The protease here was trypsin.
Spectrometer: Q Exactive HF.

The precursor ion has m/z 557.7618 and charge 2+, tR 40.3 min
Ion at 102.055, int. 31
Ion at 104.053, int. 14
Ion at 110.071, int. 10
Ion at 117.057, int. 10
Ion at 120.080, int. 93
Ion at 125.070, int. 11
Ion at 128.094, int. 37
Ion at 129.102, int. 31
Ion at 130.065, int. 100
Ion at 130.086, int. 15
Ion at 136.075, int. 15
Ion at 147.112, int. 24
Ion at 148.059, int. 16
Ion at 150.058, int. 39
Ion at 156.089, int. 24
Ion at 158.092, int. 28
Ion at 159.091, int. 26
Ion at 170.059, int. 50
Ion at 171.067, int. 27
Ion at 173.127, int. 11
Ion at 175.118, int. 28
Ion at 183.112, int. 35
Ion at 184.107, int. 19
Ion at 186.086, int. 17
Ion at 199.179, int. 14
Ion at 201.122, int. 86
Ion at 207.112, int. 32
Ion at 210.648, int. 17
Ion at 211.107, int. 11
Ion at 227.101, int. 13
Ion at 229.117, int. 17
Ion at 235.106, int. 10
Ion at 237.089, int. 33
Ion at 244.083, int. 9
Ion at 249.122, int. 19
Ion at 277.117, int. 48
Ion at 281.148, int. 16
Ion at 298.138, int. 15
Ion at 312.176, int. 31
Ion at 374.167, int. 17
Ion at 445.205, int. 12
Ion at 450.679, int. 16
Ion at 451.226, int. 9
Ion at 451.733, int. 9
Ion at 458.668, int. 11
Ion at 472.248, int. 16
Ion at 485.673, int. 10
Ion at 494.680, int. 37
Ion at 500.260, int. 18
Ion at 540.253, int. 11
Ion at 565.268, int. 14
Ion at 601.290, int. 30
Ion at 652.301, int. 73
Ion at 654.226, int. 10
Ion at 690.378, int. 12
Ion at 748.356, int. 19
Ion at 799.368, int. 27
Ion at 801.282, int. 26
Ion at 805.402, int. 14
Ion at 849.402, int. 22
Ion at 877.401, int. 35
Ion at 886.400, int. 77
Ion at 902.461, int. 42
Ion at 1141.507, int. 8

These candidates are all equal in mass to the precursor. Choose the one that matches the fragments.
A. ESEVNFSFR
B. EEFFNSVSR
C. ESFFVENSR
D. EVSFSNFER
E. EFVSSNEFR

EVSFSNFER (D). Series b and y, matched ions: 1 for A, 1 for B, 1 for C, 7 for D and 5 for E.

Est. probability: 99%
Matched peaks: {"y1+": 175.118, "y3+": 451.226, "y4+": 565.268, "y5+": 652.301, "y6+": 799.368, "y7+": 886.400, "b2+": 229.117, "y1-NH3+": 158.092, "b2-H2O+": 211.107, "b3-H2O+": 298.138, "b4-H2O+": 445.205, "a1+": 102.055, "a2+": 201.122, "immonium F": 120.080}